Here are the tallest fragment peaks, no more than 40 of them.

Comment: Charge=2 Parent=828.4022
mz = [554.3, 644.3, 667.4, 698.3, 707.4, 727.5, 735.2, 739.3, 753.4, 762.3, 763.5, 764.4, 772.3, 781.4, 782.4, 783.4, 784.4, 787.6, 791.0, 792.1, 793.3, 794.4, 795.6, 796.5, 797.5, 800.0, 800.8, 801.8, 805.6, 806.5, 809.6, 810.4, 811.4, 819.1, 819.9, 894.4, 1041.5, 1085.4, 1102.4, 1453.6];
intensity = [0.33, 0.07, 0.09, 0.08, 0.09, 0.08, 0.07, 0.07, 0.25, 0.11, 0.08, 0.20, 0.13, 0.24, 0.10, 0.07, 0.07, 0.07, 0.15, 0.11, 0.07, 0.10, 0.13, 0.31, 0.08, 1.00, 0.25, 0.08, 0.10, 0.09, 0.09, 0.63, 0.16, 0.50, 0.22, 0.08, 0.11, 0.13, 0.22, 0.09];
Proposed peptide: LEENEM[+15.9949]INLTLHPS
Reliability: secure
Runners-up: none close
Modifications: oxidation on M6
Formula: C70H114N18O26S
Bonds covered: 7 of 13
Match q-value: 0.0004
Cleavage: one end was not made by the enzyme
Residues the ladder does not order: L1-E2, E3-E5, T10-H12, P13-S14
Interpreted peaks:
554.3  y5
667.4  y6
781.4  y7
894.4  y8
1041.5  y9
707.4  y12^2+
762.3  b6
1102.4  b9
1453.6  b12
727.5  b12^2+
764.4  y7-17
698.3  y12-18^2+
1085.4  b9-17
819.1  parent-18^2+
782.4  y7 iso1

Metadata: Experimental condition: run type: standard; material: synthetic tryptic peptide pool. Instrument = Orbitrap Fusion ETD; fragmentation = CID. The fragment scans are low resolution (about ±0.5 m/z). No biological sample was used; the peptides were synthesised.